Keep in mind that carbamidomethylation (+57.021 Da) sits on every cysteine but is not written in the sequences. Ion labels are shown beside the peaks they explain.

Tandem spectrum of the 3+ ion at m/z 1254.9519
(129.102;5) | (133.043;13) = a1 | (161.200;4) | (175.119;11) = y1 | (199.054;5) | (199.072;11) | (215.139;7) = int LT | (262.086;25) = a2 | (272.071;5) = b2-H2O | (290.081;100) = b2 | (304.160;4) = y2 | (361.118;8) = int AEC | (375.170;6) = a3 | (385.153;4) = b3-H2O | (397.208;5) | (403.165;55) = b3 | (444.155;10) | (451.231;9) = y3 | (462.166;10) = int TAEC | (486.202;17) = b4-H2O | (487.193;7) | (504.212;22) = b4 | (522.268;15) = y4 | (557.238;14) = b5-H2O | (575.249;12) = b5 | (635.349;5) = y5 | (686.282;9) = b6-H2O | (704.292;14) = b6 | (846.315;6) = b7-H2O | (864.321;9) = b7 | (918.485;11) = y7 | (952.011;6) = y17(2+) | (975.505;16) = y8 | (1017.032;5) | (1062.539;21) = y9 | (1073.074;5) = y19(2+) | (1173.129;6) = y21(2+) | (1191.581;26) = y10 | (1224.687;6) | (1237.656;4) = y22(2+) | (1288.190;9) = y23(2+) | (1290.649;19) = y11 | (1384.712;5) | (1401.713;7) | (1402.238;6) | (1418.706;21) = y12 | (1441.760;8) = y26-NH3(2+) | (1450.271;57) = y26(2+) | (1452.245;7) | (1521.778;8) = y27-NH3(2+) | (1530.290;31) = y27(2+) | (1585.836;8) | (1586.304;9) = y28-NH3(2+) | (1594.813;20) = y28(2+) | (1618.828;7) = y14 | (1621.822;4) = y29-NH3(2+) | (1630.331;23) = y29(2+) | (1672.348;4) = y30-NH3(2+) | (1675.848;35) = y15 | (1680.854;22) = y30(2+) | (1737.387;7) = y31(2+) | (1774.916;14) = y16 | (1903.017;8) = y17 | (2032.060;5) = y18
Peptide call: CELTAECPNLTESLLEKVGSIQVESGPWLAFER 0.99
Intensity explained: 90%
Backbone bonds with an ion: 26 of 32
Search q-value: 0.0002
Protein: Beta-crystallin B3 (CRYBB3, P19141)

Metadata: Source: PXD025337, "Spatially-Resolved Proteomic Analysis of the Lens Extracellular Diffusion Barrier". Source organism: Bos taurus. The study characterises proteins that may form the extracellular diffusion barrier in the bovine lens. Three regions of the lens cortex, defined by dye penetration, were isolated by laser capture microdissection. Soluble and insoluble protein fractions from each region were compared by quantitative proteomics. Proteolysis was carried out with trypsin. How were the spectra acquired? On Q Exactive Plus, using HCD.